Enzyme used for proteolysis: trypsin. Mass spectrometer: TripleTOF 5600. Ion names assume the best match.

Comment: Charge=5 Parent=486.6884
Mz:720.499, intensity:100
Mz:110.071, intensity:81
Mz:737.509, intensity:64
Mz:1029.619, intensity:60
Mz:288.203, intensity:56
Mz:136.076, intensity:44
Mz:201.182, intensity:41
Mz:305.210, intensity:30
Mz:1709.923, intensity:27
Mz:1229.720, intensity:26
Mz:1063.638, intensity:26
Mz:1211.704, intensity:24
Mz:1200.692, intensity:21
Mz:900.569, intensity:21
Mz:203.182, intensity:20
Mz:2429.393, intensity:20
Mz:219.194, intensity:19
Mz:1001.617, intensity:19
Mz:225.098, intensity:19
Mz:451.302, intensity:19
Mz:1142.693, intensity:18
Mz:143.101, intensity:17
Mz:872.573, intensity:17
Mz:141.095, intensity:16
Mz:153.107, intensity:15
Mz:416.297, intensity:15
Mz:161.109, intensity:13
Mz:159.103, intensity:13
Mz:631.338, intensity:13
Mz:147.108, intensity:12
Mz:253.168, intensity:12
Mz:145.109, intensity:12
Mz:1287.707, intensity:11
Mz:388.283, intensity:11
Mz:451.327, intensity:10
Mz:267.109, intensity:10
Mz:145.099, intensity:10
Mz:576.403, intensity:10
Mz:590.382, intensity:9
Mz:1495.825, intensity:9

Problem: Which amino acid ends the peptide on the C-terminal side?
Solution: It is lysine (K).

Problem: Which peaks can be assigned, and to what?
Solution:
| m/z | ion |
|---|---|
| 720.499 | y3 +LRK(itraq8) |
| 1063.638 | y6 +EVD |
| 1200.692 | y7 +H |
| 737.509 | b1 +(itraq8)-K(itraq8) |
| 900.569 | b2 +Y |
| 1029.619 | b3 +E |
| 1142.693 | b4 +L |
| 1229.720 | b5 +S |
| 1495.825 | b7 +HE |
| 1709.923 | b9 +VD |
| 590.382 | y2-NH3 |
| 1211.704 | b5-H2O |
| 872.573 | a2 |
| 1001.617 | a3 |
| 225.098 | internal-SH |
| 267.109 | internal-HE |
| 110.071 | imm(H) |
| 136.076 | imm(Y) |
| 305.210 | whole tag |

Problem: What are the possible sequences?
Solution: {"(itraq8)-K(itraq8)YELSHEVDLRK(itraq8)": "99%"}

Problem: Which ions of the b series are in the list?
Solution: b1, b2, b3, b4, b5, b7 and b9.

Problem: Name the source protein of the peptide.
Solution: Lectin (Ahy_B09g098987, A0A444XSL0), residues 212 to 223.